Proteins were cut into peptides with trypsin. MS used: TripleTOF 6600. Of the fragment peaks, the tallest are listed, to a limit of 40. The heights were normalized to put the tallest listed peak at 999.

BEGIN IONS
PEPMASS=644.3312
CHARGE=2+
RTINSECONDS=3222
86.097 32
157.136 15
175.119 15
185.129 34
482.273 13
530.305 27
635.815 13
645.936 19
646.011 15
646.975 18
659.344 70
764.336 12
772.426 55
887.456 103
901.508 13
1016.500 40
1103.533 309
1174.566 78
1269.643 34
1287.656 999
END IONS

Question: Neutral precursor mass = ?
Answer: 1286.648 Da = 2 × (m/z − 1.00728).

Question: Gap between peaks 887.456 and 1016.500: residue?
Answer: The gap amounts to 129.044; the matching residue is glutamate (E) at residue mass 129.043.

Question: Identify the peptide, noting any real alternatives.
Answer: IASEDLENLQR
Match probability: 0.99

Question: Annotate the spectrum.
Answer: 86.097: immonium L/I | 157.136: a(2) | 175.119: y(1) | 185.129: b(2) | 530.305: y(4) | 635.815: parent-NH3(2+) | 659.344: y(5) | 772.426: y(6) | 887.456: y(7) | 1016.500: y(8) | 1103.533: y(9) | 1174.566: y(10) | 1287.656: parent

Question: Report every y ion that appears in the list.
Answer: y1, y4, y5, y6, y7, y8, y9 and y10.

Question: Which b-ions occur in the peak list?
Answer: b2.

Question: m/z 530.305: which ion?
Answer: The annotation at m/z 530.305 is y(4), which stands for the last 4 residues (NLQR), charge 1+.

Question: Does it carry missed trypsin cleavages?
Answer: Zero.